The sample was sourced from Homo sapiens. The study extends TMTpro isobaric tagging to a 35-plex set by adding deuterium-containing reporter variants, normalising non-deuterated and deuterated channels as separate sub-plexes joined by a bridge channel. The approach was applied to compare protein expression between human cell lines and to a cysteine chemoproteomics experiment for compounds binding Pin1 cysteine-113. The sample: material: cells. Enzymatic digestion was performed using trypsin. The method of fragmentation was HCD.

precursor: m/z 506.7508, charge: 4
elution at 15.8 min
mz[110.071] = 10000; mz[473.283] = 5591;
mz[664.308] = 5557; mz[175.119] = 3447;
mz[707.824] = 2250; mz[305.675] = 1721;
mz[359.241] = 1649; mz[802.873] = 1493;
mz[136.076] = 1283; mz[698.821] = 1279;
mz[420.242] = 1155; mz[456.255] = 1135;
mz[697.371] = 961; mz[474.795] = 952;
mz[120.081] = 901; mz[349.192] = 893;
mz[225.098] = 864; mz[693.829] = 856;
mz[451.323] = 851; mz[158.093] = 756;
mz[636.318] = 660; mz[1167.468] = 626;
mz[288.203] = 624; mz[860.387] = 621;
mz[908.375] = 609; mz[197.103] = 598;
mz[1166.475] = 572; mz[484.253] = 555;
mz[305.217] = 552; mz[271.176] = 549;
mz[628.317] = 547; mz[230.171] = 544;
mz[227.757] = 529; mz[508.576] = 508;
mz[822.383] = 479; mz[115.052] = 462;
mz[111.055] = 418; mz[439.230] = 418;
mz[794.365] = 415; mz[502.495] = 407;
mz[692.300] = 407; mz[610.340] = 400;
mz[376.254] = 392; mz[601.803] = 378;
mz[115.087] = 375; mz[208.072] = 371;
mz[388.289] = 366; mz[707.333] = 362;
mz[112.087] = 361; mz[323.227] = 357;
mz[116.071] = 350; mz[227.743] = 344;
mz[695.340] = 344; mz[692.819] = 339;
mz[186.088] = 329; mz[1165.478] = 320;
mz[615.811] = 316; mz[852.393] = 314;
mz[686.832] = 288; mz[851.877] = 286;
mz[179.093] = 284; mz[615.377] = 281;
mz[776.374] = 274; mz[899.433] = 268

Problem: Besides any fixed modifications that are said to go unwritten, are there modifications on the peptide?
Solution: Yes - a TMTpro tag on the N-terminus.

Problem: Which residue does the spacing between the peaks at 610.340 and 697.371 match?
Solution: Subtraction gives 87.031, which matches the residue mass of serine (S) (87.032).

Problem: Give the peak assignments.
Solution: 175.12 -> y1, 288.20 -> y2, 359.24 -> y3, 473.28 -> y4, 610.34 -> y5, 305.68 -> y5²⁺, 697.37 -> y6, 349.19 -> y6²⁺, 899.43 -> y8, 601.80 -> y10²⁺, 802.87 -> y14²⁺, 420.24 -> b1, 636.32 -> b3, 822.38 -> b5, 664.31 -> b9²⁺, 707.82 -> b10²⁺, 158.09 -> y1-NH3, 271.18 -> y2-NH3, 456.26 -> y4-NH3, 794.37 -> y14-NH3²⁺, 698.82 -> b10-H2O²⁺, 860.39 -> b13-NH3²⁺, 502.50 -> p-NH3⁴⁺, 186.09 -> int. NA, 197.10 -> int. SH-CO, 225.10 -> int. SH, 110.07 -> Imm-H, 112.09 -> Imm-R-NH3, 120.08 -> Imm-F, 305.22 -> intact tag

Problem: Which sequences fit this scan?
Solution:
1) [TMTpro]-DSEADRFSDSHNALR, probability 0.99

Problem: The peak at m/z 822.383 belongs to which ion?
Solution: m/z 822.383 is labelled b5, which refers to the first 5 residues (DSEAD), charge 1+.

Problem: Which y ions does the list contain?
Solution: y1, y2, y3, y4, y5, y6, y8, y10 and y14.